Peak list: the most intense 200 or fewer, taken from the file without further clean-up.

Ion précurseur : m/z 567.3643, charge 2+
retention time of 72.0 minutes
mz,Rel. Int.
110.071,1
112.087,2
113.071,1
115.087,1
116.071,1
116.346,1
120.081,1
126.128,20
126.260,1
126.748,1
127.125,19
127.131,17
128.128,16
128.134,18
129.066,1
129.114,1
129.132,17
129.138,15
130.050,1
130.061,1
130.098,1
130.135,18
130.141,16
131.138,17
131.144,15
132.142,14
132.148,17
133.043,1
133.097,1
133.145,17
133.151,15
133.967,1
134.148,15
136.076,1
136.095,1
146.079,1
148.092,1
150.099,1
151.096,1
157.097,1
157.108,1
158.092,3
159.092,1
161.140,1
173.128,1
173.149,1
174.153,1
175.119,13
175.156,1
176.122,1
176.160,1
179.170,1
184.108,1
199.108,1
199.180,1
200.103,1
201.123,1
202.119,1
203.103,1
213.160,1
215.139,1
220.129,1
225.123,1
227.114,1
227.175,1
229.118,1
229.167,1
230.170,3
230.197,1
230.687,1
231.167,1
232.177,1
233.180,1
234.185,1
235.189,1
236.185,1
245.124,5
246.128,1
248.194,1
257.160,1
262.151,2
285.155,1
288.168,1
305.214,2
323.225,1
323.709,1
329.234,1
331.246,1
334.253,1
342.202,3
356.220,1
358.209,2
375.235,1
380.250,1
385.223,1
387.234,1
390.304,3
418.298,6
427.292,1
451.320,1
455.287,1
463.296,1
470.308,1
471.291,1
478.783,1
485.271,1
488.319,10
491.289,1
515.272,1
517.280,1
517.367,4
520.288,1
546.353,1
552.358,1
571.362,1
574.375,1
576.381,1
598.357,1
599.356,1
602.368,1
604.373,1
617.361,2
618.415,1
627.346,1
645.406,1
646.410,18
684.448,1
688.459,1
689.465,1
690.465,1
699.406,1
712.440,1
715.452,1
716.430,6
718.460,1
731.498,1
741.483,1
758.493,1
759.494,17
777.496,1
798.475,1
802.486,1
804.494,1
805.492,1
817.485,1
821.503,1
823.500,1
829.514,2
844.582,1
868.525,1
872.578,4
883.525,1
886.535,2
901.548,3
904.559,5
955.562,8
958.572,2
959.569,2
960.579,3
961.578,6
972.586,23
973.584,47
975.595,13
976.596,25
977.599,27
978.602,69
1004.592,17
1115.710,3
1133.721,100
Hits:
- [TMTpro]-IVELISR, highly likely
- [TMTpro]-LVELLSR, less likely
Monoisotopic mass: 1132.7140 Da; Neutral mass: 1132.714 Da; Order not shown by the fragments: none
What each peak is under the best match:
ion	m/z
immonium R-NH3	112.09
tag reporter	126.13
tag reporter	127.13
tag reporter	127.13
tag reporter	128.13
tag reporter	128.13
immonium R	129.11
tag reporter	129.13
tag reporter	129.14
tag reporter	130.14
tag reporter	130.14
tag reporter	131.14
tag reporter	131.14
tag reporter	132.14
tag reporter	132.15
tag reporter	133.15
tag reporter	133.15
tag reporter	134.15
y(1)-H2O	157.11
y(1)-NH3	158.09
y(1)	175.12
y(1) iso1	176.12
y(2)-NH3	245.12
y(2)-NH3 iso1	246.13
y(2)	262.15
tag ion	305.21
internal-VEL	342.20
internal-ELI	356.22
y(3)-NH3	358.21
y(3)	375.24
a(1)	390.30
b(1)	418.30
internal-VELI	455.29
y(4)-H2O	470.31
y(4)-NH3	471.29
y(4)	488.32
b(2)	517.37
y(5)-H2O	599.36
y(5)	617.36
a(3)	618.42
b(3)	646.41
y(6)-NH3	699.41
y(6)	716.43
a(4)	731.50
b(4)-H2O	741.48
b(4)	759.49
a(5)	844.58
b(5)	872.58
parent	1133.72

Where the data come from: The sample is from Rattus norvegicus. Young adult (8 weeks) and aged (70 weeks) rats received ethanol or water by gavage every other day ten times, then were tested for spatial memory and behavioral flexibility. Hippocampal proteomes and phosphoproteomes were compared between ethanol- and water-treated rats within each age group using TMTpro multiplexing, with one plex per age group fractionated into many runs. The sample: material: hippocampus; time: young adult (8 weeks old at start); tmt mix: ethanol gavage and water gavage rats; fraction: 13. Digestion of the proteins employed trypsin. Spectra from Q Exactive HF.